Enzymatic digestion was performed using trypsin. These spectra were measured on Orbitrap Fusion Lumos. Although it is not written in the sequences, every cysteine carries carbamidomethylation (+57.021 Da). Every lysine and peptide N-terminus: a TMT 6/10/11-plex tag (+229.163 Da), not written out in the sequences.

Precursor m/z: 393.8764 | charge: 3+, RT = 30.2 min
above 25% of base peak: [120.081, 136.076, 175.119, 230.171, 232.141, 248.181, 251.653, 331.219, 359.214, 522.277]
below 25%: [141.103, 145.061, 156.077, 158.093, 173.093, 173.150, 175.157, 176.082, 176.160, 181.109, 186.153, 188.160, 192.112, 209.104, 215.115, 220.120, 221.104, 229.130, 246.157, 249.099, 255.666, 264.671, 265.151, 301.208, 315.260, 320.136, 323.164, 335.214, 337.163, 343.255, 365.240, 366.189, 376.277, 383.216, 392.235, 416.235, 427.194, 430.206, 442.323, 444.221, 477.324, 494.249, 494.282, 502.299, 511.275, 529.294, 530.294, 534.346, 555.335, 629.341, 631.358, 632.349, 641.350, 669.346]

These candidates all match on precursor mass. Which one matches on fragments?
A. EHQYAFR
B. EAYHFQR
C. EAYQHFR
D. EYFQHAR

Option D. The number of matched b and y ions is 2 for A, 2 for B, 2 for C and 8 for D.

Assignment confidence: secure, 99%
Fragment assignments: 120.081 is Imm-F; 136.076 is Imm-Y; 158.093 is y1-NH3; 175.119 is y1; 181.109 is int. HA-CO; 192.112 is y3²⁺; 209.104 is int. HA; 220.120 is y5³⁺; 229.130 is y2-NH3; 230.171 is tag ion; 246.157 is y2; 331.219 is a1; 337.163 is int. QHA; 359.214 is b1; 366.189 is y3-NH3; 383.216 is y3; 494.249 is y4-NH3; 494.282 is a2; 511.275 is y4; 522.277 is b2; 641.350 is a3; 669.346 is b3